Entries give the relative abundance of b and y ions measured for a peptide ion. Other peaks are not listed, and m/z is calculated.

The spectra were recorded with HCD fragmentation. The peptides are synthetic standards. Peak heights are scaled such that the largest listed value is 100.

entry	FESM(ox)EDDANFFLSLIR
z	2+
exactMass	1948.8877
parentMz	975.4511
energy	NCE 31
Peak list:
1) 175.119,48 "y1"
2) 277.118,38 "b2"
3) 288.203,32 "y2"
4) 401.287,30 "y3"
5) 488.319,100 "y4"
6) 511.186,12 "b4"
7) 601.403,62 "y5"
8) 748.472,96 "y6"
9) 755.255,4 "b6"
10) 895.540,67 "y7"
11) 1009.583,88 "y8"
12) 1080.620,81 "y9"
13) 1195.647,65 "y10"
14) 1202.431,4 "b10"
15) 1310.674,93 "y11"
16) 1439.717,75 "y12"
17) 1673.784,5 "y14"

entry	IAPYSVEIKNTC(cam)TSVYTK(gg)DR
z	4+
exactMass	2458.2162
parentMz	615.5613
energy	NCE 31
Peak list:
1) 175.119,9 "y1"
2) 185.128,38 "b2"
3) 290.146,7 "y2"
4) 317.169,7 "y4^2"
5) 398.701,22 "y5^2"
6) 448.235,2 "y6^2"
7) 448.879,5 "y10^3"
8) 532.284,27 "y3"
9) 542.275,4 "y8^2"
10) 633.331,64 "y4"
11) 672.334,4 "y16^3"
12) 672.814,7 "y10^2"
13) 759.039,25 "y18^3"
14) 793.883,7 "y12^2"
15) 796.395,100 "y5"
16) 850.425,10 "y13^2"
17) 895.463,18 "y6"
18) 914.947,13 "y14^2"
19) 964.481,10 "y15^2"
20) 982.495,17 "y7"
21) 1007.997,33 "y16^2"
22) 1083.543,7 "y8"
23) 1089.528,12 "y17^2"
24) 1243.574,4 "y9"
25) 1458.664,4 "y11"

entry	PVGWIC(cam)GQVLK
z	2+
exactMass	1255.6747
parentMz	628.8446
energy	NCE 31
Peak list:
1) 147.113,31 "y1"
2) 197.128,38 "b2"
3) 254.150,23 "b3"
4) 260.197,22 "y2"
5) 359.265,5 "y3"
6) 440.229,12 "b4"
7) 544.345,10 "y5"
8) 553.313,11 "b5"
9) 580.318,4 "y10^2"
10) 704.376,37 "y6"
11) 817.460,43 "y7"
12) 898.424,8 "b8"
13) 997.492,9 "b9"
14) 1003.539,12 "y8"
15) 1060.561,100 "y9"
16) 1110.576,4 "b10"
17) 1159.629,19 "y10"

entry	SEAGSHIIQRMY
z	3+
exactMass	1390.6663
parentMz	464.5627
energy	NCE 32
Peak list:
1) 182.081,6 "y1"
2) 217.082,41 "b2"
3) 288.119,2 "b3"
4) 313.122,3 "y2"
5) 469.223,14 "y3"
6) 480.758,37 "y7^2"
7) 524.274,9 "y8^2"
8) 552.785,19 "y9^2"
9) 569.231,2 "b6"
10) 588.303,61 "y10^2"
11) 597.281,40 "y4"
12) 652.824,5 "y11^2"
13) 710.365,100 "y5"
14) 823.449,65 "y6"
15) 960.508,9 "y7"
16) 1047.540,2 "y8"
17) 1104.562,1 "y9"

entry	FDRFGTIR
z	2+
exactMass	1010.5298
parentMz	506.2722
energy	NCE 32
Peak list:
1) 175.119,75 "y1"
2) 288.203,6 "y2"
3) 419.204,74 "b3"
4) 446.272,7 "y4"
5) 566.272,5 "b4"
6) 593.341,100 "y5"
7) 623.294,15 "b5"
8) 724.341,55 "b6"
9) 837.425,28 "b7"

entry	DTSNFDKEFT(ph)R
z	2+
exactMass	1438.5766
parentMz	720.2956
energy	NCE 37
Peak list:
1) 175.119,50 "y1"
2) 217.082,100 "b2"
3) 418.157,25 "b4"
4) 503.201,4 "y3"
5) 565.225,30 "b5"
6) 662.782,46 "y10^2"
7) 875.366,8 "y6"
8) 937.390,23 "b8"
9) 1084.458,7 "b9"

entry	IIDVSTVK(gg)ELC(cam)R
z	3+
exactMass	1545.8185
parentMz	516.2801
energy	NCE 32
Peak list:
1) 175.119,19 "y1"
2) 227.175,29 "b2"
3) 335.150,32 "y2"
4) 342.202,20 "b3"
5) 410.211,24 "y5^2"
6) 441.271,5 "b4"
7) 448.234,39 "y3"
8) 459.745,24 "y6^2"
9) 510.269,18 "y7^2"
10) 553.785,40 "y8^2"
11) 577.276,83 "y4"
12) 603.319,11 "y9^2"
13) 629.350,3 "b6"
14) 660.832,19 "y10^2"
15) 717.375,8 "y11^2"
16) 819.414,100 "y5"
17) 918.483,36 "y6"
18) 1019.530,30 "y7"
19) 1106.562,49 "y8"
20) 1205.631,3 "y9"
21) 1320.658,2 "y10"